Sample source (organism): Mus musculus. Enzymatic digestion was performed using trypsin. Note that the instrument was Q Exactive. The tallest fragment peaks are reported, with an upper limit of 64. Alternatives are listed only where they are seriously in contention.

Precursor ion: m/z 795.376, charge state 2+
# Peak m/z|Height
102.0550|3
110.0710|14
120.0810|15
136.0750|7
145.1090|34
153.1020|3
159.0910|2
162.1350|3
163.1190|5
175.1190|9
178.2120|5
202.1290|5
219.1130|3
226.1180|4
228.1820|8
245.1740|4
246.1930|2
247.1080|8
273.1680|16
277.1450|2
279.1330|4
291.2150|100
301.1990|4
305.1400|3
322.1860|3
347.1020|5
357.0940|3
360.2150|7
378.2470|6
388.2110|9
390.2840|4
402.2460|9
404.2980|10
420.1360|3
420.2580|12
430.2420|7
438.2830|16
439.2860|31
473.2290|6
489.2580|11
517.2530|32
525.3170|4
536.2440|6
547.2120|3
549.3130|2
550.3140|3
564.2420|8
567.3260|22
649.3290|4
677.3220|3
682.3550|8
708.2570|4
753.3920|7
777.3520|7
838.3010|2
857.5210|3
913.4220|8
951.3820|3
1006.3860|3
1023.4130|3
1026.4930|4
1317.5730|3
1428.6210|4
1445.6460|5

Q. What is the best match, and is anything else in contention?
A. (+144.10)-QMC(+57.02)IC(+57.02)ADFEK(+144.10), 0.90

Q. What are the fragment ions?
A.
m/z 102.0550: E immonium
m/z 120.0810: F immonium
m/z 145.1090: tag ion
m/z 245.1740: a_1
m/z 273.1680: b_1
m/z 291.2150: y_1
m/z 347.1020: int C(+57.02)AD
m/z 402.2460: y_2-H2O
m/z 420.2580: y_2
m/z 536.2440: a_3
m/z 547.2120: b_3-NH3
m/z 549.3130: y_3-H2O
m/z 564.2420: b_3
m/z 567.3260: y_3
m/z 649.3290: a_4
m/z 677.3220: b_4
m/z 682.3550: y_4
m/z 753.3920: y_5
m/z 913.4220: y_6
m/z 1006.3860: b_7-NH3
m/z 1023.4130: b_7
m/z 1026.4930: y_7
m/z 1317.5730: y_9

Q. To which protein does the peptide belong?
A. Aspartate--tRNA ligase, cytoplasmic (Dars1, Q922B2), residues 255 to 264.